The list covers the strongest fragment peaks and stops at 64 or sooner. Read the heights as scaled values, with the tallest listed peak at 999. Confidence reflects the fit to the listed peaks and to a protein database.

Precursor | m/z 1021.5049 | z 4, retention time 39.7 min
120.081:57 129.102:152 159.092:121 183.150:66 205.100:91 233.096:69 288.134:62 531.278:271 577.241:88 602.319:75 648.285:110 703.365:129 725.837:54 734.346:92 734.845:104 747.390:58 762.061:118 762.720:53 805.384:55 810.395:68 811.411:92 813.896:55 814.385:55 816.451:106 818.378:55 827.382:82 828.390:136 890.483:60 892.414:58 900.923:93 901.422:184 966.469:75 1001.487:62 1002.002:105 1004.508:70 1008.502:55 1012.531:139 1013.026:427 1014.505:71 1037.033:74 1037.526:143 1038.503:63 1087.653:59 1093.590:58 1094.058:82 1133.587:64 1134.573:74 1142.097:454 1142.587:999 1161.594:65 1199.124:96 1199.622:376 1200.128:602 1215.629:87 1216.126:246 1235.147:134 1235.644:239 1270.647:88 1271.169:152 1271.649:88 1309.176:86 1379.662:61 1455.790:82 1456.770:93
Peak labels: [(1142.097, "y21^2+"), (531.278, "y5"), (1216.126, "y22^2+ iso1"), (901.422, "b16^2+ iso1"), (129.102, "y1-H2O"), (1037.526, "y19^2+ iso1"), (703.365, "y7"), (159.092, "imm W"), (816.451, "y8"), (734.845, "b14^2+ iso1"), (900.923, "b16^2+"), (734.346, "b14^2+"), (1215.629, "y22^2+"), (827.382, "b15^2+"), (1455.790, "y13"), (602.319, "y6"), (1037.033, "y19^2+"), (1133.587, "y21-NH3^2+"), (892.414, "b16-NH3^2+"), (747.390, "b6"), (120.081, "imm F"), (818.378, "b15-H2O^2+"), (725.837, "b14-NH3^2+")]
Suggested sequence: MKKMEVSTSTDGATWFPLAATENMPKEWVITAPEGTK, 90%
Molecular formula: C181H284N44O57S3
Error: +1.6 ppm
Share of listed intensity explained: 34%
Bonds covered: 10 of 36
From protein: Tetratricopeptide TPR_2 repeat protein (Amuc_0025, B2UL83)
Location: 715-751
Measured neutral mass: 4081.990 Da
Stretches of unproven order: M1-V6, S7-T14, P17-L18, A19-M24, P25-V29, P33-K37

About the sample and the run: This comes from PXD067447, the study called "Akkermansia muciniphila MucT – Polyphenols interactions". The biological material was derived from Akkermansia muciniphila ATCC BAA-835. Experimental condition: strain: MucT (ATCC BAA-835); material: cells; medium: basal medium; treatment: vehicle control; time: 12 h. The digest was prepared with trypsin. How were the spectra acquired? On Orbitrap Exploris 480, using HCD.